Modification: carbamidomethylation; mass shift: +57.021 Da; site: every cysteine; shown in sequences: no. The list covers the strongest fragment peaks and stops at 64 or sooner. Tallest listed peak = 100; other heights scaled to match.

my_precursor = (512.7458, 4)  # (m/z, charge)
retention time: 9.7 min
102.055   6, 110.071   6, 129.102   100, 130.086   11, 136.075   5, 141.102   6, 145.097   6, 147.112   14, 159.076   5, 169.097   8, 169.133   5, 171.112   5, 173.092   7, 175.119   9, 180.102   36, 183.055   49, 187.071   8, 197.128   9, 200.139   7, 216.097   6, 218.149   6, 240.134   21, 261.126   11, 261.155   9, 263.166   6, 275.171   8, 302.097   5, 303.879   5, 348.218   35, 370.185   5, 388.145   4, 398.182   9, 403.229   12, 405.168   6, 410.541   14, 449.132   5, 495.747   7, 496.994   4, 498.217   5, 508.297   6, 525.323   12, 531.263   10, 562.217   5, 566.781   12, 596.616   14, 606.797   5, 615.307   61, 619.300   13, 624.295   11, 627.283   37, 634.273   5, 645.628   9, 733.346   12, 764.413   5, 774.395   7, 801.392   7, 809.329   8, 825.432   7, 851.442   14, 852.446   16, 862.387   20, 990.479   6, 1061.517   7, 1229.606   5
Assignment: LM[+15.9949]GEDEKPAAKENSEGAGAK (near certain, 99%)
Modifications: oxidation on M2
Monoisotopic mass: 2046.9528 Da
Share of listed intensity explained: 54%
Bond coverage: 15 of 19
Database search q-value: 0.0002
Neutral mass: 2046.954 Da
What each peak is:
102.055	immonium E
129.102	y1-H2O
130.086	y1-NH3
147.112	y1
197.128	b2-CH4SO
200.139	y2-H2O
218.149	y2
240.134	int. PAA
261.126	b2
275.171	y3
302.097	int. GED
388.145	int. NSEG
403.229	y5
410.541	y13³⁺
449.132	int. M[+15.9949]GED
495.747	y10²⁺
498.217	b5-CH4SO
531.263	y11²⁺
562.217	b5
566.781	y12²⁺
596.616	y18³⁺
606.797	y13-NH3²⁺
615.307	y13²⁺
619.300	y7
645.628	y19³⁺
733.346	y8
801.392	y16²⁺
862.387	y9
990.479	y10
1061.517	y11
1229.606	y13

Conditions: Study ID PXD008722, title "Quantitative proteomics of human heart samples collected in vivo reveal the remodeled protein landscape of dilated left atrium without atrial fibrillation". Taxonomy: Homo sapiens. Sample conditions: material: right atrium biopsy; clinical group: mitral valve regurgitation; fraction: 2. Digestion enzyme: trypsin. Setup: Q Exactive, HCD.